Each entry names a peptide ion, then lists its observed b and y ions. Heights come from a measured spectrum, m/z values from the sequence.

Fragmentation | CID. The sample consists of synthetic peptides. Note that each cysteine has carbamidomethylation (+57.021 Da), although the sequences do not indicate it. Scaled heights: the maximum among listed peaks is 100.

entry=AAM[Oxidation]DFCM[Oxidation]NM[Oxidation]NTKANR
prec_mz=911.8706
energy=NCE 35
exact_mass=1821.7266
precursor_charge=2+
|Mass|I(rel)|Annotation|
|-----|-----|-----|
|360.199|28|y3|
|405.144|6|b4|
|488.294|22|y4|
|552.212|11|b5|
|589.342|17|y5|
|703.385|17|y6|
|709.802|100|y11^2|
|767.316|11|y12^2|
|840.833|11|y13^2|
|850.420|22|y7|
|859.278|6|b7|
|876.352|22|y14^2|
|964.463|17|y8|
|1111.498|11|y9|
|1234.400|6|b10|
|1271.529|22|y10|
|1335.447|11|b11|
|1418.597|6|y11|
|1463.542|6|b12|
|1534.579|6|b13|
|1648.622|6|b14|

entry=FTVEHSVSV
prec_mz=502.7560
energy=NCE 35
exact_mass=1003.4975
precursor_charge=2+
|Mass|I(rel)|Annotation|
|-----|-----|-----|
|205.118|60|y2|
|249.123|16|b2|
|378.698|3|y7^2|
|391.219|4|y4|
|400.701|4|b7^2|
|429.222|2|y8^2|
|444.217|36|b8^2|
|477.234|3|b4|
|528.278|6|y5|
|614.293|4|b5|
|657.320|9|y6|
|701.325|5|b6|
|756.389|46|y7|
|800.394|100|b7|
|857.436|4|y8|
|887.426|31|b8|

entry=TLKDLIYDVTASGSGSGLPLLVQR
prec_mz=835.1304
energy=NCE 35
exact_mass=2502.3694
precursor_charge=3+
|Mass|I(rel)|Annotation|
|-----|-----|-----|
|303.178|6|y2|
|363.237|7|y6^2|
|402.246|11|y3|
|419.779|1|y7^2|
|515.330|10|y4|
|571.345|2|b5|
|592.343|1|y12^2|
|617.340|2|b11^2|
|628.414|2|y5|
|635.859|2|y13^2|
|660.856|2|b12^2|
|671.378|3|y14^2|
|684.429|7|b6|
|689.367|1|b13^2|
|721.902|2|y15^2|
|725.467|100|y6|
|732.883|3|b14^2|
|761.393|5|b15^2|
|771.436|2|y16^2|
|804.909|14|b16^2|
|847.492|5|b7|
|889.962|50|b18^2|
|895.572|22|y8|
|910.481|3|y18^2|
|938.489|2|b19^2|
|962.519|3|b8|
|967.023|1|y19^2|
|982.604|10|y9|
|995.031|4|b20^2|
|1039.626|11|y10|
|1051.573|16|b21^2|
|1061.588|6|b9|
|1101.107|15|b22^2|
|1126.658|5|y11|
|1145.126|1|y22^2|
|1162.635|3|b10|
|1165.136|3|b23^2|
|1183.679|4|y12|
|1233.672|3|b11|
|1270.711|4|y13|
|1320.705|2|b12|
|1778.917|2|b18|

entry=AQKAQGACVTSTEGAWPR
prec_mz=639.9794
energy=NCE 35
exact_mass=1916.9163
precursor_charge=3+
|Mass|I(rel)|Annotation|
|-----|-----|-----|
|272.172|50|y2|
|328.198|9|b3|
|399.235|9|b4|
|408.704|9|y7^2|
|452.220|4|y8^2|
|457.729|15|b9^2|
|458.251|76|y3|
|502.743|13|y9^2|
|508.253|33|b10^2|
|527.294|15|b5|
|529.288|17|y4|
|552.278|22|y10^2|
|584.315|15|b6|
|586.310|91|y5|
|602.293|26|b12^2|
|632.293|13|y11^2|
|655.352|13|b7|
|666.814|52|b13^2|
|667.812|11|y12^2|
|695.325|13|b14^2|
|696.322|9|y13^2|
|715.352|50|y6|
|730.844|54|b15^2|
|760.352|7|y14^2|
|795.870|7|y15^2|
|815.383|30|b8|
|816.400|50|y7|
|823.883|100|b16^2|
|859.918|20|y16^2|
|872.410|4|b17^2|
|903.432|48|y8|
|914.451|15|b9|
|1004.480|41|y9|
|1015.499|7|b10|
|1102.531|2|b11|
|1103.548|7|y10|

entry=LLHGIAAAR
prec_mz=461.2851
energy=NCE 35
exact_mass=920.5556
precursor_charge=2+
|Mass|I(rel)|Annotation|
|-----|-----|-----|
|175.119|1|y1|
|194.619|1|y4^2|
|317.193|2|y3|
|348.201|100|y7^2|
|364.234|14|b3|
|388.230|7|y4|
|404.743|6|y8^2|
|421.256|2|b4|
|501.314|4|y5|
|534.340|4|b5|
|558.336|27|y6|
|605.377|1|b6|
|695.395|8|y7|